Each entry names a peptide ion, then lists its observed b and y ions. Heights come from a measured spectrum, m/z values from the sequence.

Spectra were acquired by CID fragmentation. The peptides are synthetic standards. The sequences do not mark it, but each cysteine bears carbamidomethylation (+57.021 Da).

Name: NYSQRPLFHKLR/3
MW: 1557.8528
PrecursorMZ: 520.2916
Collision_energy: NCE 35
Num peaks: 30
175.119 5 y1
277.182 4 y4++
278.114 11 b2
288.203 3 y2
325.156 1 b5++
350.716 3 y5++
365.146 2 b3
373.683 1 b6++
407.258 1 y6++
416.298 8 y3
430.225 2 b7++
455.785 7 y7++
493.204 2 b4
503.759 9 b8++
533.835 5 y8++
553.357 6 y4
572.288 4 b9++
597.865 15 y9++
636.336 4 b10++
641.381 100 y10++
649.305 2 b5
692.878 3 b11++
700.425 2 y5
722.912 15 y11++
746.358 1 b6
813.509 1 y6
859.442 1 b7
910.562 2 y7
1006.510 2 b8
1143.569 1 b9

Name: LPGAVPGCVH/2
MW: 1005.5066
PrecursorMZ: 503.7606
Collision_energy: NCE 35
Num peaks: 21
156.077 4 y1
211.144 3 b2
255.145 1 y2
268.166 1 b3
285.129 2 y5++
334.663 1 y6++
339.203 8 b4
370.181 1 y7++
415.176 2 y3
438.271 46 b5
447.219 87 y9++
472.197 3 y4
535.324 1 b6
569.250 100 y5
592.345 1 b7
668.318 18 y6
739.356 3 y7
752.376 1 b8
796.377 20 y8
851.444 12 b9
893.430 2 y9

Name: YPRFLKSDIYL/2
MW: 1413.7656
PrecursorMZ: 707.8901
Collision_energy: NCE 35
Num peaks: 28
261.123 1 b2
295.165 18 y2
339.192 1 b5++
403.240 4 b6++
408.249 2 y3
417.224 5 b3
426.247 3 y7++
446.756 4 b7++
499.781 1 y8++
504.269 28 b8++
523.276 1 y4
560.811 86 b9++
564.293 7 b4
577.832 7 y9++
610.308 3 y5
626.358 7 y10++
642.343 100 b10++
677.377 50 b5
738.403 5 y6
805.472 37 b6
851.487 2 y7
892.504 6 b7
998.556 2 y8
1007.531 32 b8
1120.615 37 b9
1154.657 1 y9
1251.710 1 y10
1283.678 1 b10

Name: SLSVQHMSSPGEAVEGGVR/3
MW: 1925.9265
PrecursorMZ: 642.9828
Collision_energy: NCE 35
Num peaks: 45
201.123 8 b2
259.140 3 y5++
274.187 3 y2
288.155 6 b3
308.674 3 y6++
331.209 8 y3
344.193 5 y7++
387.224 4 b4
388.230 54 y4
392.195 4 b7++
408.714 4 y8++
437.225 1 y9++
479.227 9 b9++
485.751 100 y10++
515.282 8 b5
517.273 80 y5
527.753 10 b10++
529.267 50 y11++
556.264 9 b11++
616.341 61 y6
620.785 26 b12++
652.341 4 b6
656.304 25 b13++
687.378 49 y7
705.838 52 b14++
706.833 20 y14++
770.359 56 b15++
770.862 56 y15++
783.382 11 b7
798.870 19 b16++
820.396 11 y16++
827.380 9 b17++
863.912 75 y17++
870.414 37 b8
873.442 7 y9
876.915 7 b18++
920.455 1 y18++
957.446 54 b9
970.495 7 y10
1054.499 3 b10
1057.527 5 y11
1111.520 5 b11
1144.559 1 y12
1240.563 1 b12
1311.600 2 b13

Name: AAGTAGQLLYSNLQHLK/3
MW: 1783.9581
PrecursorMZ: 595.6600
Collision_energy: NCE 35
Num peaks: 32
199.132 1 y3++
200.103 1 b3
260.197 1 y2
263.161 1 y4++
301.151 2 b4
372.188 2 b5
376.724 1 y6++
397.256 1 y3
420.240 1 y7++
429.209 1 b6
525.314 1 y4
557.268 1 b7
558.314 1 y9++
638.398 1 y5
670.352 1 b8
678.885 1 y11++
707.396 26 y12++
742.915 26 y13++
752.441 1 y6
763.392 1 b15++
783.436 1 b9
793.438 25 y14++
819.934 1 b16++
821.949 100 y15++
839.473 1 y7
857.468 5 y16++
946.499 1 b10
1002.537 1 y8
1033.531 1 b11
1115.621 1 y9
1228.705 1 y10
1356.763 1 y11

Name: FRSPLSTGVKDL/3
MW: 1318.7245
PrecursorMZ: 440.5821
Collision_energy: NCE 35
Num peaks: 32
132.102 1 y1
196.108 1 b3++
237.650 1 y4++
244.634 10 b4++
247.129 3 y2
266.160 5 y5++
301.176 18 b5++
304.177 2 b2
316.684 60 y6++
344.692 29 b6++
360.200 41 y7++
375.224 12 y3
391.209 3 b3
395.216 40 b7++
423.727 40 b8++
465.269 1 y9++
473.261 9 b9++
474.292 46 y4
488.262 1 b4
508.785 2 y10++
531.314 100 y5
537.309 8 b10++
586.835 3 y11++
594.822 29 b11++
601.346 42 b5
632.361 21 y6
688.378 27 b6
719.393 18 y7
789.425 3 b7
832.477 1 y8
846.447 1 b8
945.515 1 b9

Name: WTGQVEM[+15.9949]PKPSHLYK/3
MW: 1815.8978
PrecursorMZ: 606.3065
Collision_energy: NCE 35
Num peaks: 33
212.134 1 y3++
288.134 9 b2
310.176 1 y2
324.179 1 y5++
345.156 1 b3
372.706 1 y6++
423.260 2 y3
473.214 3 b4
485.279 6 y8++
537.258 2 b9++
558.797 12 y9++
560.319 3 y4
572.283 4 b5
585.784 17 b10++
623.318 11 y10++
629.300 1 b11++
647.351 1 y5
672.853 21 y11++
701.325 2 b6
736.882 7 y12++
744.404 4 y6
754.372 1 b13++
765.393 100 y13++
815.917 26 y14++
835.903 8 b14++
848.361 1 b7
872.499 1 y7
945.413 1 b8
969.552 3 y8
1073.508 1 b9
1116.587 1 y9
1170.561 1 b10
1245.630 1 y10

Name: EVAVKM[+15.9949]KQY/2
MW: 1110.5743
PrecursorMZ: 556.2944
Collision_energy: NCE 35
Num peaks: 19
182.081 10 y1
229.118 7 b2
293.139 15 y4++
300.155 13 b3
310.140 24 y2
357.186 3 y5++
399.224 15 b4
406.720 3 y6++
438.235 6 y3
442.239 61 y7++
465.758 100 b8++
491.773 36 y8++
585.270 8 y4
674.354 5 b6
713.365 49 y5
802.449 33 b7
812.433 30 y6
883.471 34 y7
982.539 11 y8